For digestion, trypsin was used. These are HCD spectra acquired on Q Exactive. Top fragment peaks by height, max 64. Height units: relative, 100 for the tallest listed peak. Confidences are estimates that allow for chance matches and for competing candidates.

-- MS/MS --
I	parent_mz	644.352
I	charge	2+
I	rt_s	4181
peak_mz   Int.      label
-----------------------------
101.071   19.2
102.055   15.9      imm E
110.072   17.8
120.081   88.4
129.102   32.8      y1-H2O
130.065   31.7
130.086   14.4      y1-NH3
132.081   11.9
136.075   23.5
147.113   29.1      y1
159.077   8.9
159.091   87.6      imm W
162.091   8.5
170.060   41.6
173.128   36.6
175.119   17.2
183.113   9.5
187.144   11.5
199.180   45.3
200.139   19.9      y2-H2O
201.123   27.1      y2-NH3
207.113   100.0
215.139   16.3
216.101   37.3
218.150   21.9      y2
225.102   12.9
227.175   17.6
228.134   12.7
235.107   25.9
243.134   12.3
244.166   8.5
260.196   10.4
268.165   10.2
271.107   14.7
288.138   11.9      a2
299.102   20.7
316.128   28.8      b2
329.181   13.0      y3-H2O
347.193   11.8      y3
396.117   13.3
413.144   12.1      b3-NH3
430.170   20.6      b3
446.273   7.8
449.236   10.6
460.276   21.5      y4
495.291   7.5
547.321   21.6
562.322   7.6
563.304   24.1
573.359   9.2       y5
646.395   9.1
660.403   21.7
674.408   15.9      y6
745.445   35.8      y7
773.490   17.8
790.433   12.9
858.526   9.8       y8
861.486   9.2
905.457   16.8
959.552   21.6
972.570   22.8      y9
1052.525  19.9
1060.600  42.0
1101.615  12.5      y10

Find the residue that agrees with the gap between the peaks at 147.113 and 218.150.
Gap: 71.037 | Match: alanine (A) | Residue mass: 71.037

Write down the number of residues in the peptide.
11 residues long.

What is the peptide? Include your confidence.
1. WENIATILEAK (99%)